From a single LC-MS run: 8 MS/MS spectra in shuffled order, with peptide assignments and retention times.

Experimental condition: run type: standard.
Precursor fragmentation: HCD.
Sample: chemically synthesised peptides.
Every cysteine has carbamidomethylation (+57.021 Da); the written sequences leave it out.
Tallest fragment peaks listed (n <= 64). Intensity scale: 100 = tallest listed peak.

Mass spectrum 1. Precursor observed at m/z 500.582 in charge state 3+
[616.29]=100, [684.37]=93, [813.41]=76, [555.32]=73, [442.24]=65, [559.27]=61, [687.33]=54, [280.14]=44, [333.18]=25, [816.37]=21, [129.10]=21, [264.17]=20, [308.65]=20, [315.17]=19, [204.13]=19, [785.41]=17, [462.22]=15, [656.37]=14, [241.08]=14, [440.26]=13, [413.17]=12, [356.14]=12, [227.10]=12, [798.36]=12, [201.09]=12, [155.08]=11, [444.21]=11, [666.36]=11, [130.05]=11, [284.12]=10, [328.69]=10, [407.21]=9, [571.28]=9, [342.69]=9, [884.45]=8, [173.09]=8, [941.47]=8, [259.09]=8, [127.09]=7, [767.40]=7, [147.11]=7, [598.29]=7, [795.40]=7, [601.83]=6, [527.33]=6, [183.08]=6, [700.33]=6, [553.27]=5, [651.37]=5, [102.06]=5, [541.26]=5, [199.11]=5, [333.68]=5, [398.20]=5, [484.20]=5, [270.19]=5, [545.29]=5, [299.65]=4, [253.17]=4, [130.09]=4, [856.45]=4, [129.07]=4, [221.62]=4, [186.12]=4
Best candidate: IRGDLEEAGPEEGK
Est. probability: 99%
Runners-up: none
Peak labels: y(1) +K = 147.11; y(2) +G = 204.13; y(3) +E = 333.18; y(4) +E = 462.22; y(5) +P = 559.27; y(5)(2+) = 280.14; y(6) +G = 616.29; y(6)(2+) = 308.65; y(7) +A = 687.33; y(8) +E = 816.37; b(2) +IR = 270.19; b(4) +GD = 442.24; b(4)(2+) = 221.62; b(5) +L = 555.32; b(6) +E = 684.37; b(6)(2+) = 342.69; b(7) +E = 813.41; b(7)(2+) = 407.21; b(8) +A = 884.45; b(9) +G = 941.47; y(1)-H2O = 129.10; y(1)-NH3 = 130.09; y(2)-H2O = 186.12; y(3)-H2O = 315.17; y(4)-H2O = 444.21; y(5)-H2O = 541.26; y(6)-H2O = 598.29; y(6)-H2O(2+) = 299.65; y(8)-H2O = 798.36; b(2)-NH3 = 253.17; b(2)-NH3(2+) = 127.09; b(6)-H2O = 666.36; b(6)-H2O(2+) = 333.68; b(7)-H2O = 795.40; b(7)-H2O(2+) = 398.20; a(5) = 527.33; a(6) = 656.37; a(7) = 785.41; a(8) = 856.45; internal AG = 129.07; internal GP = 155.08; internal EA-CO = 173.09; internal EA-H2O = 183.08; internal PE-CO = 199.11; internal EA = 201.09; internal PE = 227.10; internal EE-H2O = 241.08; internal EE = 259.09; internal GPE = 284.12; internal PEE = 356.14; internal GPEE = 413.17; immonium E = 102.06
Recorded at 20.3 min

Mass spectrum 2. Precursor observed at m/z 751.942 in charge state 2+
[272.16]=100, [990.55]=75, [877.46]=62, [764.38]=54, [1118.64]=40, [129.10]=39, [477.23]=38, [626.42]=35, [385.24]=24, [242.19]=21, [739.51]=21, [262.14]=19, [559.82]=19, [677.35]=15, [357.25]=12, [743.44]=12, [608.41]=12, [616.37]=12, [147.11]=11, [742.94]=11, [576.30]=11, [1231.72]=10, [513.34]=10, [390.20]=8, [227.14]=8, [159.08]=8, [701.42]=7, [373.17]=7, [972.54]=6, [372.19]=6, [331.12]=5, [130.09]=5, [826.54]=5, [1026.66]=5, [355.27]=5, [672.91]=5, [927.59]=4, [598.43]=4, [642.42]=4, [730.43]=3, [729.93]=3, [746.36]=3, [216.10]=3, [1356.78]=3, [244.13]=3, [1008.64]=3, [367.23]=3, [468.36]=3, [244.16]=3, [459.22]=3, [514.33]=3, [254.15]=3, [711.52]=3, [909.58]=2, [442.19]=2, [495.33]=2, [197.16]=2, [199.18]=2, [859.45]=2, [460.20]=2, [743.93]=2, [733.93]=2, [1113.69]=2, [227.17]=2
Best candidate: TGLLKLLSTVSQDK
Est. probability: 99%
Runners-up: none
Peak labels: y(1) +K = 147.11; y(2) +D = 262.14; y(3) +Q = 390.20; y(4) +S = 477.23; y(5) +V = 576.30; y(6) +T = 677.35; y(7) +S = 764.38; y(8) +L = 877.46; y(9) +L = 990.55; y(10) +K = 1118.64; y(10)(2+) = 559.82; y(11) +L = 1231.72; y(11)(2+) = 616.37; y(12)(2+) +L = 672.91; y(13)(2+) +G = 701.42; b(2) +TG = 159.08; b(3) +L = 272.16; b(4) +L = 385.24; b(5) +K = 513.34; b(6) +L = 626.42; b(7) +L = 739.51; b(8) +S = 826.54; b(9) +T = 927.59; b(10) +V = 1026.66; b(11) +S = 1113.69; b(13) +QD = 1356.78; y(1)-H2O = 129.10; y(1)-NH3 = 130.09; y(2)-H2O = 244.13; y(3)-H2O = 372.19; y(3)-NH3 = 373.17; y(4)-H2O = 459.22; y(4)-NH3 = 460.20; y(7)-H2O = 746.36; y(8)-H2O = 859.45; y(9)-H2O = 972.54; b(3)-H2O = 254.15; b(4)-H2O = 367.23; b(5)-H2O = 495.33; b(6)-H2O = 608.41; b(9)-H2O = 909.58; b(10)-H2O = 1008.64; a(3) = 244.16; a(4) = 357.25; a(6) = 598.43; p-H2O(2+) = 742.94; internal LL-CO = 199.18; internal SQ = 216.10; internal LL = 227.17; internal LK = 242.19; internal SQD = 331.12; internal LLK = 355.27; internal LLKL = 468.36; p-H2O(2+) iso1 = 743.44
Recorded at 46.0 min

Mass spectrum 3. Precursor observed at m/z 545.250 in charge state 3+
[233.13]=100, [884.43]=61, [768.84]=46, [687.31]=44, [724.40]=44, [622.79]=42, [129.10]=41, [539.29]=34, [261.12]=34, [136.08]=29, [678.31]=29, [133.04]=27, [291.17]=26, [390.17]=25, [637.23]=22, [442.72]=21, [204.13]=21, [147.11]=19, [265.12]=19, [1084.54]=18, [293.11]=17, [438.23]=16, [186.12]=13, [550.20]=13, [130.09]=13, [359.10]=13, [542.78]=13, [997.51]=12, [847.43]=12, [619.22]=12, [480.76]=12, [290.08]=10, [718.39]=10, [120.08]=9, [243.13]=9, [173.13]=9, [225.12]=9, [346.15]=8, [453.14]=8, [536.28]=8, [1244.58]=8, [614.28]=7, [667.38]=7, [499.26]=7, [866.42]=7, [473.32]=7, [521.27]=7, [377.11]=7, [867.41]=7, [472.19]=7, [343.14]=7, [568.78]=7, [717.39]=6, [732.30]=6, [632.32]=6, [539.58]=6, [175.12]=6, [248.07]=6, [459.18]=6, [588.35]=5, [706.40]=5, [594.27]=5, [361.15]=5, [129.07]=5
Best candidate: PYECSICGKTFSGK
Est. probability: 99%
Runners-up: none
Peak labels: y(1) +K = 147.11; y(2) +G = 204.13; y(3) +S = 291.17; y(4) +F = 438.23; y(5) +T = 539.29; y(6) +K = 667.38; y(7) +G = 724.40; y(8) +C = 884.43; y(8)(2+) = 442.72; y(9) +I = 997.51; y(9)(2+) = 499.26; y(10) +S = 1084.54; y(10)(2+) = 542.78; y(11) +C = 1244.58; y(11)(2+) = 622.79; y(12)(2+) +E = 687.31; y(13)(2+) +Y = 768.84; b(2) +PY = 261.12; b(3) +E = 390.17; b(4) +C = 550.20; b(5) +S = 637.23; y(1)-H2O = 129.10; y(1)-NH3 = 130.09; y(2)-H2O = 186.12; y(5)-H2O = 521.27; y(8)-H2O = 866.42; y(11)-NH3(2+) = 614.28; y(12)-H2O(2+) = 678.31; b(5)-H2O = 619.22; b(6)-H2O = 732.30; a(2) = 233.13; internal CS = 248.07; internal YE-CO = 265.12; internal EC = 290.08; internal YE = 293.11; internal CSI-H2O = 343.14; internal CGK = 346.15; internal ECS-H2O = 359.10; internal CSI = 361.15; internal ECS = 377.11; internal YEC = 453.14; immonium F = 120.08; immonium C(cam) = 133.04; immonium Y = 136.08
Recorded at 25.2 min

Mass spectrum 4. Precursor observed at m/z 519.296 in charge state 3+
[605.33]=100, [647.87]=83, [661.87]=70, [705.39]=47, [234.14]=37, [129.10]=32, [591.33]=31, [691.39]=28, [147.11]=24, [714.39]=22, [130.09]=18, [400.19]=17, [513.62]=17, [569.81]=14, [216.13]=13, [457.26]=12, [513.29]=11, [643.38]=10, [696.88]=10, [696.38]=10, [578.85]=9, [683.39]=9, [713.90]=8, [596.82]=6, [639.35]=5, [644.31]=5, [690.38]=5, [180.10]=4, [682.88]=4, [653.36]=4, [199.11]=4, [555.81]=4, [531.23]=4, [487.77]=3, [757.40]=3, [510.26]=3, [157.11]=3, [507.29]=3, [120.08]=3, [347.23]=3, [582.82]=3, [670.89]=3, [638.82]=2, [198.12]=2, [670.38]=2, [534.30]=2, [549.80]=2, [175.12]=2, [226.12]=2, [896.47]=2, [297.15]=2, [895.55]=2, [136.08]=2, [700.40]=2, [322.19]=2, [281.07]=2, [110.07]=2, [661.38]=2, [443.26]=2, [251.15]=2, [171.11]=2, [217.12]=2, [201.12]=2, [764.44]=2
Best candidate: RQDMLLRPGAAISK
Est. probability: 99%
Runners-up: none
Peak labels: y(1) +K = 147.11; y(2) +S = 234.14; y(3) +I = 347.23; y(7) = 643.38; y(7)(2+) = 322.19; y(11)(2+) = 578.85; y(13)(2+) +QD = 700.40; b(3) +RQD = 400.19; b(4) +M = 531.23; b(6) +LL = 757.40; b(7)(2+) +R = 457.26; b(9)(2+) +PG = 534.30; b(10)(2+) +A = 569.81; b(11)(2+) +A = 605.33; b(12)(2+) +I = 661.87; b(13)(2+) +S = 705.39; y(1)-H2O = 129.10; y(1)-NH3 = 130.09; y(2)-H2O = 216.13; y(2)-NH3 = 217.12; y(4)-NH3(2+) = 201.12; y(13)-H2O(2+) = 691.39; b(7)-NH3 = 896.47; b(11)-NH3(2+) = 596.82; b(12)-NH3(2+) = 653.36; b(13)-H2O(2+) = 696.38; b(13)-NH3(2+) = 696.88; p-H2O(3+) = 513.29; p-NH3(3+) = 513.62; internal PGA = 226.12; internal PGAA = 297.15
Recorded at 27.2 min

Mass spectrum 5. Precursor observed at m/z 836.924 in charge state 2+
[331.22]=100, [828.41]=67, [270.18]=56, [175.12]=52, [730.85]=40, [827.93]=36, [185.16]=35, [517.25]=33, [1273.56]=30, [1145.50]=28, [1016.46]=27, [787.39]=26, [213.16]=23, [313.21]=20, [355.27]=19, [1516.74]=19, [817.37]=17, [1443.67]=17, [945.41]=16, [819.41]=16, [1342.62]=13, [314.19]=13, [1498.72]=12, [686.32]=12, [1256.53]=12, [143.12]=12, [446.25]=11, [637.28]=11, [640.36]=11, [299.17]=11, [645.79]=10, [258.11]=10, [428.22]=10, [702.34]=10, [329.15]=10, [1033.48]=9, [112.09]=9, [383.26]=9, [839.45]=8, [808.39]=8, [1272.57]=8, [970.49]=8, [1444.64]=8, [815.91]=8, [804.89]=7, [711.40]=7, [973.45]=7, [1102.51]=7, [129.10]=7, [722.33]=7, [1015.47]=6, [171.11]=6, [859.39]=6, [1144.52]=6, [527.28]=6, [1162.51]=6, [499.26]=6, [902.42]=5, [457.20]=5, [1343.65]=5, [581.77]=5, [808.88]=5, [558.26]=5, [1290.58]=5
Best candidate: VLGIQEAQMQEDRR
Est. probability: 99%
Runners-up: none
Peak labels: y(1) +R = 175.12; y(2) +R = 331.22; y(3) +D = 446.25; y(8) = 1033.48; y(8)(2+) = 517.25; y(9) +E = 1162.51; y(9)(2+) = 581.77; y(10) +Q = 1290.58; y(10)(2+) = 645.79; y(11)(2+) +I = 702.34; y(12)(2+) +G = 730.85; y(13)(2+) +L = 787.39; b(2) +VL = 213.16; b(3) +G = 270.18; b(4) +I = 383.26; b(6) +QE = 640.36; b(7) +A = 711.40; b(8) +Q = 839.45; b(12) = 1342.62; b(13) +R = 1498.72; y(2)-H2O = 313.21; y(2)-NH3 = 314.19; y(4)-NH3 = 558.26; y(5)-NH3 = 686.32; y(7)-NH3 = 945.41; y(8)-H2O = 1015.47; y(8)-NH3 = 1016.46; y(9)-H2O = 1144.52; y(9)-NH3 = 1145.50; y(10)-H2O = 1272.57; y(10)-NH3 = 1273.56; y(10)-NH3(2+) = 637.28; y(12)-NH3 = 1443.67; y(12)-NH3(2+) = 722.33; a(2) = 185.16; a(4) = 355.27; p-H2O(2+) = 827.93; p-NH3(2+) = 828.41; internal LG-CO = 143.12; internal LG = 171.11; internal QE = 258.11; internal GIQ = 299.17; internal QEA = 329.15; internal QEAQ = 457.20; immonium R-NH3 = 112.09
Recorded at 28.5 min

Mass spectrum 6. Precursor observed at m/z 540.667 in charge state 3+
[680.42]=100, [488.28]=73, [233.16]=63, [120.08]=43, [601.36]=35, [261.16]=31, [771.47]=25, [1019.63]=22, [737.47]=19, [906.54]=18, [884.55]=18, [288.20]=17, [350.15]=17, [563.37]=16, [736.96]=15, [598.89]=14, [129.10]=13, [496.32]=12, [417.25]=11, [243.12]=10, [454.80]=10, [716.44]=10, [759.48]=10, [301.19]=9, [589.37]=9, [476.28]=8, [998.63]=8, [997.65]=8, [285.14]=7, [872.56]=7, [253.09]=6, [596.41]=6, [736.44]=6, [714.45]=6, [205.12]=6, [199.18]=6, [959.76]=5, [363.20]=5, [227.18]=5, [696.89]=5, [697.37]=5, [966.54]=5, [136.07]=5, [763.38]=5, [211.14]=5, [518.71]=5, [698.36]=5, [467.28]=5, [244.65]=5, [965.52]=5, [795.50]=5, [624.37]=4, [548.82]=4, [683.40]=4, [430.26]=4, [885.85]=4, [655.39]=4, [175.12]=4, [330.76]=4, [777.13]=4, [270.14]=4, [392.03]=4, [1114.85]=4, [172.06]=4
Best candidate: FLYAKLLGLLAELR
Est. probability: 99%
Runners-up: none
Peak labels: y(1) +R = 175.12; y(2) +L = 288.20; y(3) +E = 417.25; y(4) +A = 488.28; y(4)(2+) = 244.65; y(5) +L = 601.36; y(5)(2+) = 301.19; y(6) +L = 714.45; y(7) +G = 771.47; y(8) +L = 884.55; y(10)(2+) +KL = 563.37; y(11)(2+) +A = 598.89; y(12)(2+) +Y = 680.42; y(13)(2+) +L = 736.96; b(2) +FL = 261.16; b(6) = 736.44; b(8) +LG = 906.54; b(9) +L = 1019.63; a(2) = 233.16; internal LL-CO = 199.18; internal LL = 227.18; internal YAK = 363.20; internal LYAK = 476.28; immonium F = 120.08; immonium Y = 136.07; y(13)(2+) iso1 = 737.47
Recorded at 59.7 min

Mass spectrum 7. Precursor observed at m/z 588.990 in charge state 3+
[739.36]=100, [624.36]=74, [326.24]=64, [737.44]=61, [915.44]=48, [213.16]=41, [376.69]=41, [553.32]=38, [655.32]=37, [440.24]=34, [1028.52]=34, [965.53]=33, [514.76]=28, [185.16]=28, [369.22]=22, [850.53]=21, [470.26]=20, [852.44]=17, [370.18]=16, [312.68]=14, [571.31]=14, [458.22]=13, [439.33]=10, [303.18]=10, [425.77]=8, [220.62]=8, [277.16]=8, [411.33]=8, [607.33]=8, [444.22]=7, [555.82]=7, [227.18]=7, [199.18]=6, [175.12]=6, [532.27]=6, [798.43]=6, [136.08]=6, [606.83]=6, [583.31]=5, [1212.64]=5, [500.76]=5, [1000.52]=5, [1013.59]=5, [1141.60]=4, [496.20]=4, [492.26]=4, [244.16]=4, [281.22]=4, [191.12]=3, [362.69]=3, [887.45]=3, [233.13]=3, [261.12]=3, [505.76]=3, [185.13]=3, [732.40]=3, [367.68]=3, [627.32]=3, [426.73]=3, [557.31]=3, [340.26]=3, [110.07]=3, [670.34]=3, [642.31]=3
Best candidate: SRFTYPYLLAIHQR
Est. probability: 99%
Runners-up: none
Peak labels: y(1) +R = 175.12; y(2) +Q = 303.18; y(3) +H = 440.24; y(3)(2+) = 220.62; y(4) +I = 553.32; y(4)(2+) = 277.16; y(5) +A = 624.36; y(5)(2+) = 312.68; y(6) +L = 737.44; y(6)(2+) = 369.22; y(7) +L = 850.53; y(7)(2+) = 425.77; y(8) +Y = 1013.59; y(9)(2+) +P = 555.82; b(4) = 492.26; b(5) +Y = 655.32; b(6)(2+) +P = 376.69; b(7) +Y = 915.44; b(7)(2+) = 458.22; b(8) +L = 1028.52; b(8)(2+) = 514.76; b(9) +L = 1141.60; b(9)(2+) = 571.31; b(10) +A = 1212.64; b(10)(2+) = 606.83; y(5)-NH3 = 607.33; b(6)-H2O(2+) = 367.68; b(8)-H2O(2+) = 505.76; a(5) = 627.32; a(8) = 1000.52; p-NH3(3+) = 583.31; internal LA = 185.13; internal LL-CO = 199.18; internal LL = 227.18; internal YP-CO = 233.13; internal YP = 261.12; immonium H = 110.07; immonium Y = 136.08
Recorded at 38.5 min

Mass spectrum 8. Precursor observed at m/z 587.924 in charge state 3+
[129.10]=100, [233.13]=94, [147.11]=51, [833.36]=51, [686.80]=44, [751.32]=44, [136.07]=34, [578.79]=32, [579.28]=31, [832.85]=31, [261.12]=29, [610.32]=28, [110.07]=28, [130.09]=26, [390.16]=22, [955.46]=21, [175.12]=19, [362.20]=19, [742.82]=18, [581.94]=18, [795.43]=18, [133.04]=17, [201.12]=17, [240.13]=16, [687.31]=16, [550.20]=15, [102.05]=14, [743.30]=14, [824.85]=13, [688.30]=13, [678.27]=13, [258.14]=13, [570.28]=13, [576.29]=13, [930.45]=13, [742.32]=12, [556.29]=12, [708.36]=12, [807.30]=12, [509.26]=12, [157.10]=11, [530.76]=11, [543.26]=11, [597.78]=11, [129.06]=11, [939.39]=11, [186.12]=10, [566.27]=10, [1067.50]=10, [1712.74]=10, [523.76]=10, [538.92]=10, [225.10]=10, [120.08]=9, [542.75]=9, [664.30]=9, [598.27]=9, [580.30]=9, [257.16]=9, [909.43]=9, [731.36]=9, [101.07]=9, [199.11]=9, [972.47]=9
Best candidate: PYECQECGKTFSQK
Est. probability: 99%
Runners-up: none
Peak labels: y(1) +K = 147.11; y(3) +SQ = 362.20; y(4) +F = 509.26; y(5) +T = 610.32; y(7) +GK = 795.43; y(8) +C = 955.46; y(9)(2+) +E = 542.75; y(11)(2+) +CQ = 686.80; y(12)(2+) +E = 751.32; y(13)(2+) +Y = 832.85; b(2) +PY = 261.12; b(3) +E = 390.16; b(4) +C = 550.20; b(5) +Q = 678.27; b(6) +E = 807.30; y(1)-H2O = 129.10; y(1)-NH3 = 130.09; y(2)-H2O = 257.16; y(2)-NH3 = 258.14; y(9)-NH3 = 1067.50; y(10)-H2O(2+) = 597.78; y(10)-NH3(2+) = 598.27; y(12)-H2O(2+) = 742.32; y(12)-NH3(2+) = 742.82; a(2) = 233.13; internal GK = 186.12; immonium Q = 101.07; immonium E = 102.05; immonium F = 120.08; immonium C(cam) = 133.04; immonium Y = 136.07; y(9)(2+) iso1 = 543.26; y(13)(2+) iso1 = 833.36
Recorded at 18.3 min